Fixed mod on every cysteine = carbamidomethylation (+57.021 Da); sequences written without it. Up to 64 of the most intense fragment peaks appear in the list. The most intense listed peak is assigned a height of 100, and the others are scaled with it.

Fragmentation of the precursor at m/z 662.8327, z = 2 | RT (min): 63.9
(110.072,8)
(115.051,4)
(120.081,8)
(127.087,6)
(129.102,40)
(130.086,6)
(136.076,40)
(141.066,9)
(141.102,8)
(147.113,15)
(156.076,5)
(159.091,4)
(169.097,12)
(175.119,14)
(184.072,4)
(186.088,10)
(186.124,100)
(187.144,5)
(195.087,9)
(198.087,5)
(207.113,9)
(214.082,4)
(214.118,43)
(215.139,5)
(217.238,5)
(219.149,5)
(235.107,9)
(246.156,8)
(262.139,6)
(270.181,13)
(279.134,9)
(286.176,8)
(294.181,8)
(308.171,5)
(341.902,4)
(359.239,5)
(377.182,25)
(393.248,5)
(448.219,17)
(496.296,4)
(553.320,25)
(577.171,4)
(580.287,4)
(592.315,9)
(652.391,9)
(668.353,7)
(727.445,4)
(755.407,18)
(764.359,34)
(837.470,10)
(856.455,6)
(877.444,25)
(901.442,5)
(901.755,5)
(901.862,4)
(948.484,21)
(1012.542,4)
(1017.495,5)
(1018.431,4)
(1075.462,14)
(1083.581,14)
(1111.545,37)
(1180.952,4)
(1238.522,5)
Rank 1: NVYAIGDNSMIK - 0.99
Modified residues: none
Formula: C57H93N15O19S
Calculated mass: 1323.6493 Da
Cleavages seen: 6 of 11
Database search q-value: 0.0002
Organism: Phaffia rhodozyma
Order not fixed by the main ion series: N1-V2, G6-D7, N8-I11
Labelled peaks: 129.102 [y1-H2O]; 130.086 [y1-NH3]; 136.076 [Y immonium]; 147.113 [y1]; 186.124 [a2]; 207.113 [int. YA-CO]; 214.118 [b2]; 235.107 [int. YA]; 377.182 [b3]; 448.219 [b4]; 592.315 [y5]; 764.359 [y7]; 877.444 [y8]; 948.484 [y9]; 1111.545 [y10]
Another precursor seems to contribute: KIAGVTPPIWDK [z=2] - 262.139 [y2]; 755.407 [y6]; 856.455 [y7]; 1012.542 [y9]; 1083.581 [y10]

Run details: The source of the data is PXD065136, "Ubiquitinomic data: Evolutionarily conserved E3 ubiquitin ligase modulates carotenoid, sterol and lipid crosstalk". The biological material was derived from Phaffia rhodozyma. Sample details: strain: CBS 6938; material: cells; time: 12 h culture; extract: K-ε-GG ubiquitin remnant peptide enrichment. Proteins were cut into peptides with trypsin. Fragmentation: HCD; instrument: Q Exactive HF-X.